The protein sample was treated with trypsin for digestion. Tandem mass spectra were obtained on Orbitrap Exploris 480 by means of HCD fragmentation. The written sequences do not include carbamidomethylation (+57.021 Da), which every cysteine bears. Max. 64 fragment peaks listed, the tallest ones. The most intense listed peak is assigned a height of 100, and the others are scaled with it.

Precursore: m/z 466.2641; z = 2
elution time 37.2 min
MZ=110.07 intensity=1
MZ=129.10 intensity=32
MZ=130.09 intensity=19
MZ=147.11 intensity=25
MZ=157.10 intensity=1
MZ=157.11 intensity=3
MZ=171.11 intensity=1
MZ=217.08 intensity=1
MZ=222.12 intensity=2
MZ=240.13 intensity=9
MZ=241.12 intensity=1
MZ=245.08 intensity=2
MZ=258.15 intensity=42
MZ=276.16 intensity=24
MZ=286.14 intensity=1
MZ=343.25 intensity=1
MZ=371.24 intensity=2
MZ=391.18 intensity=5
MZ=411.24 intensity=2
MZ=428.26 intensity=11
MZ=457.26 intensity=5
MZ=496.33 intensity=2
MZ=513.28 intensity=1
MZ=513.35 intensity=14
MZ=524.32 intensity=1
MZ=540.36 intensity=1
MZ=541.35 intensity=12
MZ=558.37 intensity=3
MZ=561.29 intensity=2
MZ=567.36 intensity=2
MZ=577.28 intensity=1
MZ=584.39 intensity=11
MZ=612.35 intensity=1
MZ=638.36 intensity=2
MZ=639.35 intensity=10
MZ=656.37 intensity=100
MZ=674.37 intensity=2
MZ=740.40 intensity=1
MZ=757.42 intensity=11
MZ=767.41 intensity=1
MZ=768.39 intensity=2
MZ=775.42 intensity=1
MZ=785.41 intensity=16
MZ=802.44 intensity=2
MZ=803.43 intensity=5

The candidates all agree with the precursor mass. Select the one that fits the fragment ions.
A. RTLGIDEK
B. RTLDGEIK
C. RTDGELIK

A; RTLGIDEK. The counts of b and y ions that match are 11 for A, 6 for B and 4 for C.

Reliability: 0.99
Fragment ions: 129.10 is y1-H2O; 130.09 is y1-NH3; 147.11 is y1; 171.11 is LG internal; 217.08 is DE-CO internal; 245.08 is DE internal; 258.15 is y2-H2O; 276.16 is y2; 286.14 is GID internal; 343.25 is a3; 371.24 is b3; 391.18 is y3; 411.24 is b4-NH3; 428.26 is b4; 457.26 is precursor-H2O++; 513.35 is a5; 524.32 is b5-NH3; 541.35 is b5; 561.29 is y5; 638.36 is b6-H2O; 639.35 is b6-NH3; 656.37 is b6; 674.37 is y6; 757.42 is a7; 767.41 is b7-H2O; 768.39 is b7-NH3; 775.42 is y7; 785.41 is b7